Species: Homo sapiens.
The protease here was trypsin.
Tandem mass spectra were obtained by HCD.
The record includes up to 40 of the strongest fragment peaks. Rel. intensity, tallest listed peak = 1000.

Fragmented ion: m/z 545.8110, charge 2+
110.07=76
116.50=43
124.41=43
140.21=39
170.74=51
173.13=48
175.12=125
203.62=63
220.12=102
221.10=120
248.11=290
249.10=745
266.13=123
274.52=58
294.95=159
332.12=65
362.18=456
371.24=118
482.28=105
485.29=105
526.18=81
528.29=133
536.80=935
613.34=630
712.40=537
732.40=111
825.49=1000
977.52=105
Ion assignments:
175.12  y1
371.24  y3
485.29  y4
613.34  y5
712.40  y6
825.49  y7
266.13  b2
248.11  b2-H2O
249.10  b2-NH3
362.18  b3-NH3
536.80  prec-H2O++
110.07  immonium H
Best candidate: QHLVQNPVR
Estimated probability: 99%
Elemental formula: C47H79N17O13
Monoisotopic mass: 1089.6043 Da
Backbone bonds with an ion: 6 of 8
Source protein: Mitochondrial inner membrane m-AAA protease component paraplegin (SPG7, Q9UQ90)
Taxon: Homo sapiens
Observed mass: 1089.607 Da
Stretches of unproven order: Q1-H2, P7-V8